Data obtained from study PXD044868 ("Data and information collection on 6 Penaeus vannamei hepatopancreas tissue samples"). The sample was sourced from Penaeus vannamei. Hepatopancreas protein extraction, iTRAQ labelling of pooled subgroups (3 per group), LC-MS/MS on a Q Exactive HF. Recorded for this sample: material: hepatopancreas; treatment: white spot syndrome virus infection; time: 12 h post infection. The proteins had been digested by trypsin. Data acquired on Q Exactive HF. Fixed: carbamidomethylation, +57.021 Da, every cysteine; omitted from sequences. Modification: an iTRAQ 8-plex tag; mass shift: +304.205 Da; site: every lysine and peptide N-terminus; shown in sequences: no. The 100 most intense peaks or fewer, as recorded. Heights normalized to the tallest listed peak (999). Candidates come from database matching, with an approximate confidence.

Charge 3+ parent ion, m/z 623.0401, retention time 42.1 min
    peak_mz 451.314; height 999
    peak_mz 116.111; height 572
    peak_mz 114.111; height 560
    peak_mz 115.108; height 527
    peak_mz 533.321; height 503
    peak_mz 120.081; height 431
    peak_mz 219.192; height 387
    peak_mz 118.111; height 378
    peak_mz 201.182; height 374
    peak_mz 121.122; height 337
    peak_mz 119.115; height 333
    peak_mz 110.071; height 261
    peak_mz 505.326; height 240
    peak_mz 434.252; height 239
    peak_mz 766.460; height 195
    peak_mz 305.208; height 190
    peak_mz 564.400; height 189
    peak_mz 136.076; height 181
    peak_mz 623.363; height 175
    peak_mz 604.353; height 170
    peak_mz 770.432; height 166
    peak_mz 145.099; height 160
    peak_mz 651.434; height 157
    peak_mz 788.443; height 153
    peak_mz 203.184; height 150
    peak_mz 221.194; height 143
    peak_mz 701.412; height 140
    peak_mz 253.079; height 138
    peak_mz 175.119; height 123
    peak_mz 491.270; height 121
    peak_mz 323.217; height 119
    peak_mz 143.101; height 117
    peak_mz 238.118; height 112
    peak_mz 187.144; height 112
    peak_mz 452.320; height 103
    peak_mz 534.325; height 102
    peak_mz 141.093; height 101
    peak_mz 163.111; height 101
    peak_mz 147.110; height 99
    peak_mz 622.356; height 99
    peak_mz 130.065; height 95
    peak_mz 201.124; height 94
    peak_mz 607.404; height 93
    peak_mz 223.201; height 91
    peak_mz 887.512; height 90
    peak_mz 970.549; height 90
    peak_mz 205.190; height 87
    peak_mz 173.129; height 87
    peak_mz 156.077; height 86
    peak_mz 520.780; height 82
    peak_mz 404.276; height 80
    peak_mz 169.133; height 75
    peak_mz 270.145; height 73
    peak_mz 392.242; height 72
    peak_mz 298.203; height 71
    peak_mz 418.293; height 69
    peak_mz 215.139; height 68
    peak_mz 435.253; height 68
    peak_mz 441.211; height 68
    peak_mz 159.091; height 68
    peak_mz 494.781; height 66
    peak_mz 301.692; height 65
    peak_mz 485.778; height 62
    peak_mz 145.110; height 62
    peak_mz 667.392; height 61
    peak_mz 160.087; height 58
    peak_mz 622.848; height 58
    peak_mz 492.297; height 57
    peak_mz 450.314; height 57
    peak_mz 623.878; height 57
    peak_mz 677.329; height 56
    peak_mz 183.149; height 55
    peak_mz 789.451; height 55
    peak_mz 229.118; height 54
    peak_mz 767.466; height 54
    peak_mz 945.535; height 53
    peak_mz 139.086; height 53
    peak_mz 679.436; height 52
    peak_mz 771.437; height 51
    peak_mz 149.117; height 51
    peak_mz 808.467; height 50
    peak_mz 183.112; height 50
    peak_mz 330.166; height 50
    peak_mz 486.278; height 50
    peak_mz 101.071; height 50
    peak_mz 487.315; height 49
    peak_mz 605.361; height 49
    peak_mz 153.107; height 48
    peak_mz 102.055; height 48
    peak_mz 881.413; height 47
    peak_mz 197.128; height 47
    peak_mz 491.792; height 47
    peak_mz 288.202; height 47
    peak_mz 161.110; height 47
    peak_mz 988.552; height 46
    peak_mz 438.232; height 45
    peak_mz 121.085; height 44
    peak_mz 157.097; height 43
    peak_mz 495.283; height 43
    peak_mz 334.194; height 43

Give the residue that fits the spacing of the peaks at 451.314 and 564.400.
They sit 113.086 apart, and that matches leucine or isoleucine (L/I) (residue mass 113.084).

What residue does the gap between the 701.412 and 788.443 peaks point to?
That is a gap of 87.031, so it matches serine (S) (residue mass 87.032).

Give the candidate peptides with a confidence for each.
EVPASVTLDSLK
Probability: 99%
Competing matches: none

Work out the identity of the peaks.
102.055: imm. E | 114.111: tag reporter | 115.108: tag reporter | 116.111: tag reporter | 118.111: tag reporter | 119.115: tag reporter | 121.122: tag reporter | 330.166: internal-TLD | 434.252: b1 | 435.253: b1 13C | 451.314: y1 | 452.320: y1 13C | 505.326: a2 | 533.321: b2 | 534.325: b2 13C | 564.400: y2 | 651.434: y3 | 701.412: b4 | 766.460: y4 | 767.466: y4 13C | 770.432: b5-H2O | 771.437: b5-H2O 13C | 788.443: b5 | 789.451: b5 13C | 887.512: b6 | 970.549: b7-H2O | 988.552: b7

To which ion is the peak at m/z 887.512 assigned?
It is b6 at m/z 887.512: the first 6 residues (EVPASV), charge 1+.

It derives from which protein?
Carboxypeptidase D (C7M84_011705, A0A423T0N9), residues 70 to 81.